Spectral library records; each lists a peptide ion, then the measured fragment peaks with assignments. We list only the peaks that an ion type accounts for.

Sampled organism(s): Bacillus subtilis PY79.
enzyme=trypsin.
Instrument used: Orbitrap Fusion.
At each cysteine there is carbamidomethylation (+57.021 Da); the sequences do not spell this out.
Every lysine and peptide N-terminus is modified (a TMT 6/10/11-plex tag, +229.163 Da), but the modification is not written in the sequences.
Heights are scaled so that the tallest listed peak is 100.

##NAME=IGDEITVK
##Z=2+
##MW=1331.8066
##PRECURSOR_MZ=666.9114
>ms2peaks
[230.171,100] [whole tag] [376.277,64] [y1] [515.304,32] [b3] [576.394,16] [y3]
[990.568,16] [y7] [818.520,16] [y5] [475.345,11] [y2] [315.260,11] [a1]
[343.255,11] [b1] [858.479,10] [b6] [757.432,9] [b5] [689.475,7] [y4]
[487.310,6] [a3] [840.468,5] [b6-H2O] [729.437,5] [a5] [933.546,4] [y6]
[400.277,3] [b2] [939.539,3] [b7-H2O]
//
Match probability: 0.99